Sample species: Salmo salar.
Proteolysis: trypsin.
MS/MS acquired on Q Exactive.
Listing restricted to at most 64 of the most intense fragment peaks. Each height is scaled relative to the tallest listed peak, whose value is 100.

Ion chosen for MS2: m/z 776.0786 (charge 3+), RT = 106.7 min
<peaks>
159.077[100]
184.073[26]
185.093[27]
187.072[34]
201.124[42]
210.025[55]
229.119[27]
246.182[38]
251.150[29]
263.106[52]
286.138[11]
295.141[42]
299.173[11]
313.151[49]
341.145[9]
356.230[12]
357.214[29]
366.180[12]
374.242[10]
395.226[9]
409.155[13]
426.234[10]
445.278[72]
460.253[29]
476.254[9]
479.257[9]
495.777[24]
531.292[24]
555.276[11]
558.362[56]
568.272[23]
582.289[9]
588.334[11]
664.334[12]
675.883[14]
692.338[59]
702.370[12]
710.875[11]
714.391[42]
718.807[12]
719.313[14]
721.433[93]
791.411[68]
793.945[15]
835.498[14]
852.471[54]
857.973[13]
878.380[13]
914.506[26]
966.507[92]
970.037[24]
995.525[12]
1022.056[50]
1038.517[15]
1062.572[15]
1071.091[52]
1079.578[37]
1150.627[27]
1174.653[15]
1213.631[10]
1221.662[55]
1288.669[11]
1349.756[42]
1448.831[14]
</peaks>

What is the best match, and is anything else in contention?
DAPSQLEHVKAALNMYIAQVK (confidence 0.99)

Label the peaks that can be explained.
159.077  a2+
185.093  internal PS
187.072  b2+
246.182  y2+
295.141  internal PSQ-H2O
299.173  internal ALN
313.151  internal PSQ
356.230  y3-H2O+
357.214  y3-NH3+
366.180  internal EHV
374.242  y3+
409.155  internal NMY
426.234  internal PSQL
445.278  y4+
476.254  internal YIAQ
555.276  internal PSQLE
558.362  y5+
692.338  internal PSQLEH
721.433  y6+
852.471  y7+
857.973  y15++
914.506  y16++
966.507  y8+
970.037  y17-NH3++
1022.056  y18++
1062.572  y9-NH3+
1079.578  y9+
1150.627  y10+
1221.662  y11+
1349.756  y12+
1448.831  y13+

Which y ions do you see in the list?
y2, y3, y4, y5, y6, y7, y8, y9, y10, y11, y12, y13, y15, y16 and y18.